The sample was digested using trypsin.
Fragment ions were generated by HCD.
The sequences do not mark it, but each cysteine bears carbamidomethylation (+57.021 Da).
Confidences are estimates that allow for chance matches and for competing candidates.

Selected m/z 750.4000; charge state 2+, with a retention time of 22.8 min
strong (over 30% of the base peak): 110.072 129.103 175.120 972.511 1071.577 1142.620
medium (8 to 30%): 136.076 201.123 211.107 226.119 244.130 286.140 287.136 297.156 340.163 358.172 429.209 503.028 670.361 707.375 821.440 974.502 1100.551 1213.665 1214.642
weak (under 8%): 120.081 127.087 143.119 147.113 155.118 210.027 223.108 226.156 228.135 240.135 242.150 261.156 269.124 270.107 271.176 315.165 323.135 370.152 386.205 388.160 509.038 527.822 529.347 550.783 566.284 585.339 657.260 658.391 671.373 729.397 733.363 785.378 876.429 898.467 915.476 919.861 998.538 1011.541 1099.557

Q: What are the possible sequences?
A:
#1 (carb)-DKAAVGQEEIQLR	0.90

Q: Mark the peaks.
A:
| m/z | ion |
|---|---|
| 175.120 | y1 |
| 228.135 | int. AVG |
| 242.150 | int. IQ |
| 269.124 | b2-H2O |
| 270.107 | b2-NH3 |
| 271.176 | y2-NH3 |
| 287.136 | b2 |
| 340.163 | b3-H2O |
| 358.172 | b3 |
| 429.209 | b4 |
| 529.347 | y4 |
| 658.391 | y5 |
| 671.373 | y12++ |
| 898.467 | y7-NH3 |
| 915.476 | y7 |
| 972.511 | y8 |
| 1071.577 | y9 |
| 1142.620 | y10 |
| 1213.665 | y11 |

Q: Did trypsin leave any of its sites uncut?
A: 1, located after K2.

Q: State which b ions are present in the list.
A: b2, b3 and b4.